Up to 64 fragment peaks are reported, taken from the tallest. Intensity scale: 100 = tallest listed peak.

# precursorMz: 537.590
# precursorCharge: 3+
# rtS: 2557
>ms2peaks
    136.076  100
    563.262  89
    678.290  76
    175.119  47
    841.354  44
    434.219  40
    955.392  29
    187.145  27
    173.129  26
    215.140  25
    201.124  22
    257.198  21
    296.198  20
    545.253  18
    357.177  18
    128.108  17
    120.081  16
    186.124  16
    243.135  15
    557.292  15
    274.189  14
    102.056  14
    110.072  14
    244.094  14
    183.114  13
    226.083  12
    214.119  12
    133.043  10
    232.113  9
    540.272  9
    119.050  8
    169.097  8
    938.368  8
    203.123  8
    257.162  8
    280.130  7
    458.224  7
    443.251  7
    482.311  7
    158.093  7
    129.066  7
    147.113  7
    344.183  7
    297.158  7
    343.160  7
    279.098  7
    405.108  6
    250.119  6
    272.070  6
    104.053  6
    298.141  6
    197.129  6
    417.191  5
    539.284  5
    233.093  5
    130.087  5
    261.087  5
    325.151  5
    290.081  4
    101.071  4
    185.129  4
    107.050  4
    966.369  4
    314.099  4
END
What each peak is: {"102.056": "immonium E", "133.043": "immonium C(cam)", "136.076": "immonium Y", "158.093": "y1-NH3", "173.129": "a2", "175.119": "y1", "183.114": "b2-H2O", "186.124": "internal NV-CO", "187.145": "internal TI-CO", "197.129": "internal TI-H2O", "201.124": "b2", "214.119": "internal NV", "215.140": "internal TI", "226.083": "internal EN-H2O", "243.135": "internal IE", "244.094": "internal EN", "257.162": "y2-NH3", "272.070": "internal EC(+57.02)-H2O", "274.189": "y2", "279.098": "internal YD", "290.081": "internal EC(+57.02)", "296.198": "b3-H2O", "325.151": "internal ENV-H2O", "343.160": "internal ENV", "344.183": "internal TIE", "357.177": "internal IEN", "405.108": "internal DEC(+57.02)", "417.191": "y3-NH3", "434.219": "y3", "443.251": "b4", "458.224": "internal TIEN", "539.284": "b5-H2O", "540.272": "b5-NH3", "545.253": "y4-H2O", "557.292": "b5", "563.262": "y4", "678.290": "y5", "841.354": "y6", "938.368": "y7-NH3", "955.392": "y7"}
Plausible peptides:
1. VTIENVNYDEC(+57.02)VR - very strong
PTMs: carbamidomethylation on C11
Chemical formula: C67H107N19O25S
Theoretical neutral mass: 1609.7406 Da
Matched intensity: 81%
Order not shown by the fragments: V1-T2, I3-E4

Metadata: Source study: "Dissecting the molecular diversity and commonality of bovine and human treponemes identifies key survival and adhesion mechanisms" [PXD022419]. Sample conditions: material: cell pellet. Digestion protease: trypsin. Spectrometer: Q Exactive.